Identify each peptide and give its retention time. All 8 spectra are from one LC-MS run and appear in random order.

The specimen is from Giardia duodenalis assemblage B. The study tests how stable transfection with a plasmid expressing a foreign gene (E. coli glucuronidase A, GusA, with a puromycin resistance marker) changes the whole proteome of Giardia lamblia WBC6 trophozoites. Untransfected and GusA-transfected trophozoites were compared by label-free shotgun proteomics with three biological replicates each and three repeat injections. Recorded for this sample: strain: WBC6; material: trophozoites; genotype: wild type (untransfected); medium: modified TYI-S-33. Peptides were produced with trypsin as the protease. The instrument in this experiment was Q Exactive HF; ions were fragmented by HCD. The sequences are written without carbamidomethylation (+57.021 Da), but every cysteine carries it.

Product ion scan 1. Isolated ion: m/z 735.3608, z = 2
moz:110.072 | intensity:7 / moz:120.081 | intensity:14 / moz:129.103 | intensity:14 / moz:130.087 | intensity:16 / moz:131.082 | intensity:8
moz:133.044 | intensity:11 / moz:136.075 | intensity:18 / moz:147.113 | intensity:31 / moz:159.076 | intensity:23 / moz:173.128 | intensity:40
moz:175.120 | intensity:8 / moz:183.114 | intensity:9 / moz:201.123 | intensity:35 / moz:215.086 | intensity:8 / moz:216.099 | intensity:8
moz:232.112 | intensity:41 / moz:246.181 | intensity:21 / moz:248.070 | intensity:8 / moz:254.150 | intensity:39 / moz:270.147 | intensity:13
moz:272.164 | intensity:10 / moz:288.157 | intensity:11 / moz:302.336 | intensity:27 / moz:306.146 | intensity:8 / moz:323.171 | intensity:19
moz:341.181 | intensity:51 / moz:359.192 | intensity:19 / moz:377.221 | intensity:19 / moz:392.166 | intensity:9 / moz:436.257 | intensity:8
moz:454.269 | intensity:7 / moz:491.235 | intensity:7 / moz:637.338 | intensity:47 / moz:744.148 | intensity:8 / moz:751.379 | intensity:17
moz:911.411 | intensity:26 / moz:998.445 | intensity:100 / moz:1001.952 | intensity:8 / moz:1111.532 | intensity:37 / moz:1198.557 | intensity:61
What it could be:
1. ASISLSCNPYMVK 0.99
Ion assignments: y1-18 = 129.103 | y1-17 = 130.087 | a2 = 131.082 | Imm-C(cam) = 133.044 | Imm-Y = 136.075 | y1 = 147.113 | b2 = 159.076 | internal-SI-28 = 173.128 | internal-SI-18 = 183.114 | internal-SI = 201.123 | y2 = 246.181 | internal-SC = 248.070 | b3-18 = 254.150 | internal-SIS-18 = 270.147 | b3 = 272.164 | internal-SIS = 288.157 | b4-18 = 341.181 | b4 = 359.192 | y3 = 377.221 | internal-PYM = 392.166 | b5-18 = 454.269 | internal-PYMV = 491.235 | y5 = 637.338 | y6 = 751.379 | y7 = 911.411 | y8 = 998.445 | y9 = 1111.532 | y10 = 1198.557
RT: 36.3 min

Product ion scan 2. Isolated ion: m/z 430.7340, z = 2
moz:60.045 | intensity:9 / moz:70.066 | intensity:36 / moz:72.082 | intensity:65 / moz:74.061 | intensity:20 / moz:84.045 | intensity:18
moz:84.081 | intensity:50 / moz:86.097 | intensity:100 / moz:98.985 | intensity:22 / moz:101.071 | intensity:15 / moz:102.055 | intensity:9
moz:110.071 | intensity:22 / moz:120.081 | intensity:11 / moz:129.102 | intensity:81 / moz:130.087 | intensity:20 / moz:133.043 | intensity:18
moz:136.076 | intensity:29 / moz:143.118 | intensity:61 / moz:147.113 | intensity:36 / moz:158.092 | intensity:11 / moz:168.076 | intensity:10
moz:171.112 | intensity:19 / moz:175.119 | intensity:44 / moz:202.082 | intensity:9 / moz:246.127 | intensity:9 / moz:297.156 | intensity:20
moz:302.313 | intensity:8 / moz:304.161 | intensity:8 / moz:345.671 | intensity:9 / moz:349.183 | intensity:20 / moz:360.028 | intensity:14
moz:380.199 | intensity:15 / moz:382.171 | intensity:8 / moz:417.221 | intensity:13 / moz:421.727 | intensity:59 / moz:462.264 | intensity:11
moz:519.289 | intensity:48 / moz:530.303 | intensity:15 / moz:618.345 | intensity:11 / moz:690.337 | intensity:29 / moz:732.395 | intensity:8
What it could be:
1. QGGVGISSR 0.99
Ion assignments: Imm-S = 60.045 | Imm-V = 72.082 | Imm-Q-17 = 84.045 | Imm-L/I = 86.097 | a1 = 101.071 | internal-GI-28 = 143.118 | a2 = 158.092 | b2-18 = 168.076 | internal-GI = 171.112 | y1 = 175.119 | y3 = 349.183 | b5-17 = 382.171 | prec-18(2+) = 421.727 | y4 = 462.264 | y5 = 519.289 | y6 = 618.345 | y8 = 732.395
RT: 14.3 min

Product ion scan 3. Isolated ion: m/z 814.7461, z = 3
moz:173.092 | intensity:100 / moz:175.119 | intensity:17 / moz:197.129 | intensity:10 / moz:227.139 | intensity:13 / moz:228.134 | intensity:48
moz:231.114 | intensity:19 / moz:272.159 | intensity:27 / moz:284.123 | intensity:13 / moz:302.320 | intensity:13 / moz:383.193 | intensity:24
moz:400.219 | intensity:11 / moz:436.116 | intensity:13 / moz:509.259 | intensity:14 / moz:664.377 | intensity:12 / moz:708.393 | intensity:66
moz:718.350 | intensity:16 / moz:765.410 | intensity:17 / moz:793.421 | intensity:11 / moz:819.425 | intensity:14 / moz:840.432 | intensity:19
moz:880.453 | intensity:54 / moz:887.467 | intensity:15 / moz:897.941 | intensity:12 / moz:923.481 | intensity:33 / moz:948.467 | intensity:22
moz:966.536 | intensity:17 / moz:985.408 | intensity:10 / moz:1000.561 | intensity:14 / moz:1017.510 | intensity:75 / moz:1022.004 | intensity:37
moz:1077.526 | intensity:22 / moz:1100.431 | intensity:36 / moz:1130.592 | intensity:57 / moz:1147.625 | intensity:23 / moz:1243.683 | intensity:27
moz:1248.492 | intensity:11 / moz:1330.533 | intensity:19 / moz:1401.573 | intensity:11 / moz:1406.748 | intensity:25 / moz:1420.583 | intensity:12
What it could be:
1. TAVQFTDSWYILHSENVLYR 0.90
Ion assignments: b2 = 173.092 | y1 = 175.119 | internal-VQ = 228.134 | b3 = 272.159 | b4-17 = 383.193 | b4 = 400.219 | y8(2+) = 509.259 | y5 = 664.377 | y6 = 793.421 | y13(2+) = 840.432 | y7 = 880.453 | y14(2+) = 897.941 | y15(2+) = 948.467 | y8 = 1017.510 | y16(2+) = 1022.004 | y17-17(2+) = 1077.526 | y9 = 1130.592 | y10 = 1243.683 | y11 = 1406.748
RT: 50.4 min

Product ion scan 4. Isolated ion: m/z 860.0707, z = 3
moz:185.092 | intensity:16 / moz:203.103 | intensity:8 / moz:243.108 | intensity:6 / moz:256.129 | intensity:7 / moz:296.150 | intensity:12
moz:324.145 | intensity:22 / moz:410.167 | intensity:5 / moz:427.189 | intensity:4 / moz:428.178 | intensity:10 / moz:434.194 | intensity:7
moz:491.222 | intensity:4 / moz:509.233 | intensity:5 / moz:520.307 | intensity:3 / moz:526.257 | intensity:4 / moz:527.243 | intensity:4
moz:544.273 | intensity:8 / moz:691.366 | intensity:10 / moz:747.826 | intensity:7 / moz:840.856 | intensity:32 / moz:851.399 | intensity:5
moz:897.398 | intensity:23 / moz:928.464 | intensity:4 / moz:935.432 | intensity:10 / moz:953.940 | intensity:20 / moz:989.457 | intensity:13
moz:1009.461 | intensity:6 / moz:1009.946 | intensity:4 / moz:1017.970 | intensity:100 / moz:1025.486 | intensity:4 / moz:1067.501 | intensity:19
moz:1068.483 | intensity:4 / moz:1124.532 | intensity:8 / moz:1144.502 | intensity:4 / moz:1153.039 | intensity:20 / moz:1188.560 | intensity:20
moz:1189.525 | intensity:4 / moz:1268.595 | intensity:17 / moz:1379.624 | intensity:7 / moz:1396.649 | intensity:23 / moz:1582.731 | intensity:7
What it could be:
1. TTAGNVGALIGENCVADEDSICRR 0.99
Ion assignments: b2-18 = 185.092 | b2 = 203.103 | internal-AGN = 243.108 | b3-18 = 256.129 | b5-18 = 427.189 | b5-17 = 428.178 | b6-18 = 526.257 | b6-17 = 527.243 | b6 = 544.273 | y5 = 691.366 | y12(2+) = 747.826 | y14(2+) = 840.856 | y15(2+) = 897.398 | y7 = 935.432 | y16(2+) = 953.940 | y17(2+) = 989.457 | y18-17(2+) = 1009.461 | y18(2+) = 1017.970 | y19(2+) = 1067.501 | y20(2+) = 1124.532 | y21(2+) = 1153.039 | y22(2+) = 1188.560
RT: 37.4 min

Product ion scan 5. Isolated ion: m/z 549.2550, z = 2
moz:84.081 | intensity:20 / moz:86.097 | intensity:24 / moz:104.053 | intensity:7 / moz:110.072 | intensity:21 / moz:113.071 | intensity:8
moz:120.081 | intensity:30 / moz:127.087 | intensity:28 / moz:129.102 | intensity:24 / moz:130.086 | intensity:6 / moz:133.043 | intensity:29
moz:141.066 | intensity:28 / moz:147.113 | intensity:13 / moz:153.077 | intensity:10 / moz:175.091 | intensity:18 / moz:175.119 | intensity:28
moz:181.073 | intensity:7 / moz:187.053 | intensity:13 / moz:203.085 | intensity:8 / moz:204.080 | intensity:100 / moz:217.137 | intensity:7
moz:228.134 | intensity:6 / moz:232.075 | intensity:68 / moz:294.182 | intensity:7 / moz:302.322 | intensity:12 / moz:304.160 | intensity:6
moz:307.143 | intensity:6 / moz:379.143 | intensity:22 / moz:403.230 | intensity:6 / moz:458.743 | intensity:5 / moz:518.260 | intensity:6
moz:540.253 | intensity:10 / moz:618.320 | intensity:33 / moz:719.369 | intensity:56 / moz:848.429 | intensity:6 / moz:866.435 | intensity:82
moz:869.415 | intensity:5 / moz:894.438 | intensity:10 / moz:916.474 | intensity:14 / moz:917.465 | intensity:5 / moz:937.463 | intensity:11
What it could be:
1. CAFTSQVER 0.99
Ion assignments: Imm-F = 120.081 | a1 = 133.043 | y1 = 175.119 | a2 = 204.080 | internal-QV = 228.134 | b2 = 232.075 | y2 = 304.160 | b3 = 379.143 | y3 = 403.230 | prec-18(2+) = 540.253 | y5 = 618.320 | y6 = 719.369 | y7-18 = 848.429 | y7 = 866.435 | y8 = 937.463
RT: 20.0 min

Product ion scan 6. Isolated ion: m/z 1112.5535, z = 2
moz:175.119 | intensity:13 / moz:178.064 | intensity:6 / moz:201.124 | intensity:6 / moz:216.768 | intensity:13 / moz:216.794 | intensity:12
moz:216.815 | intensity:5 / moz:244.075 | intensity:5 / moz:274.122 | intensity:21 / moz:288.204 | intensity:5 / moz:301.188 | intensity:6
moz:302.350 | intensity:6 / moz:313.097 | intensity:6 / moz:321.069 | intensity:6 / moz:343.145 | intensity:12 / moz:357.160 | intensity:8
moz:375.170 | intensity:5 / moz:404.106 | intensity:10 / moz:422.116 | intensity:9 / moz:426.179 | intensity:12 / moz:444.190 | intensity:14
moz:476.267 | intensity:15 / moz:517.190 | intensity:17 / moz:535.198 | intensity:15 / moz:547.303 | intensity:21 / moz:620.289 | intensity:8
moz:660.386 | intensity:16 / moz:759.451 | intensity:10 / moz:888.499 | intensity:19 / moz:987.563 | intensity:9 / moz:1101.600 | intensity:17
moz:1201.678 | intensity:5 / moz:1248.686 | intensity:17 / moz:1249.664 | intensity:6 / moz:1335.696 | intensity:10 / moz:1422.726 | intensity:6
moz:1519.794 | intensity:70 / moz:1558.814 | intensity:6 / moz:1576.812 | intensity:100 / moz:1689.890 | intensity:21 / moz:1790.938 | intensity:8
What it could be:
1. ICCTLGPSSFNVEVIAGMIR 0.99
Ion assignments: y1 = 175.119 | b2 = 274.122 | y2 = 288.204 | internal-CC = 321.069 | internal-CTL-18 = 357.160 | internal-CTL = 375.170 | internal-CCT-18 = 404.106 | internal-CCT = 422.116 | y4 = 476.267 | b4-18 = 517.190 | b4 = 535.198 | y5 = 547.303 | y6 = 660.386 | y7 = 759.451 | y8 = 888.499 | y9 = 987.563 | y10 = 1101.600 | y11 = 1248.686 | y12 = 1335.696 | y13 = 1422.726 | y14 = 1519.794 | y15-18 = 1558.814 | y15 = 1576.812 | y16 = 1689.890 | y17 = 1790.938
RT: 59.8 min

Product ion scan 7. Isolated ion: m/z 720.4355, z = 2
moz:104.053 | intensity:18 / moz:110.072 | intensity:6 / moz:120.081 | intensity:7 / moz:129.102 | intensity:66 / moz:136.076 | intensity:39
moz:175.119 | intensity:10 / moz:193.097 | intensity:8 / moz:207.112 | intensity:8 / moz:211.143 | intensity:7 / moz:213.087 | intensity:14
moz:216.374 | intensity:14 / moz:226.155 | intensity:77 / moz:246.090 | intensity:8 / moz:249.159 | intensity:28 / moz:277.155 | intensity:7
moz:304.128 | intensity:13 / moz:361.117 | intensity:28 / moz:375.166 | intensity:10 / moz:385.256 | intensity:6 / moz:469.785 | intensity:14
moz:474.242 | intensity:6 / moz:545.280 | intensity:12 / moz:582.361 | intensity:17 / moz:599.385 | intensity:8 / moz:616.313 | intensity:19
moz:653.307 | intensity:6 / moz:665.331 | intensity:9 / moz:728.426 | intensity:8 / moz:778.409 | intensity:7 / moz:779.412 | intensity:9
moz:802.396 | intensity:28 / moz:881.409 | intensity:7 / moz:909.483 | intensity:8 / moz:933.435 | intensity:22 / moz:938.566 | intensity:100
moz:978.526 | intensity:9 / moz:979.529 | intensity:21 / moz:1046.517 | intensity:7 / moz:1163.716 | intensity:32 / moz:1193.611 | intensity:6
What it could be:
1. YLPKPLETIPIR 0.99
Ion assignments: Imm-Y = 136.076 | y1 = 175.119 | a2 = 249.159 | b2 = 277.155 | y3 = 385.256 | y8(2+) = 469.785 | y10(2+) = 582.361 | y5 = 599.385 | y6 = 728.426 | y8 = 938.566 | y10 = 1163.716
RT: 39.6 min

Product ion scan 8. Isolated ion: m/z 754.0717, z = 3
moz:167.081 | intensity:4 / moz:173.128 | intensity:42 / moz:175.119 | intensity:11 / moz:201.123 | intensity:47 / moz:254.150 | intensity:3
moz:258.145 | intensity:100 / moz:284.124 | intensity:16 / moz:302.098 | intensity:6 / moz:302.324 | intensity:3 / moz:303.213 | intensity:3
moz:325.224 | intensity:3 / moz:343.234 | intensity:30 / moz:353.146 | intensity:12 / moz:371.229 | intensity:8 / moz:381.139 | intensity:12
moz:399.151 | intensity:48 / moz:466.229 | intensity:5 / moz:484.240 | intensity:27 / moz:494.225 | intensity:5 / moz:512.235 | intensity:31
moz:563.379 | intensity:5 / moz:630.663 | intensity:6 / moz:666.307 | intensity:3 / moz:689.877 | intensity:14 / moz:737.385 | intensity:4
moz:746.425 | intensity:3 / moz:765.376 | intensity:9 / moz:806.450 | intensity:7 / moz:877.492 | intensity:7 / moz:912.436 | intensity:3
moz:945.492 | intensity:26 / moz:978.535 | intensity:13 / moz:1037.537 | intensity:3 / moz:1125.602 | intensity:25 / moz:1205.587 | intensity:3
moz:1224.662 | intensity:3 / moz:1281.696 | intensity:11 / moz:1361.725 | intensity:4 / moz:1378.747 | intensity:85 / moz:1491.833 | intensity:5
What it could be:
1. SLGIPGEDLPGVFTANEFLKR 0.99
Ion assignments: a2 = 173.128 | y1 = 175.119 | b2 = 201.123 | internal-PGV = 254.150 | b3 = 258.145 | internal-PGE = 284.124 | internal-GED = 302.098 | y2 = 303.213 | a4 = 343.234 | b4 = 371.229 | internal-PGED = 399.151 | internal-PGEDL = 512.235 | y12(2+) = 689.877 | y13(2+) = 746.425 | y6 = 806.450 | y7 = 877.492 | y17(2+) = 945.492 | y8 = 978.535 | y9 = 1125.602 | y10 = 1224.662 | y11 = 1281.696 | y12-17 = 1361.725 | y12 = 1378.747 | y13 = 1491.833
RT: 53.7 min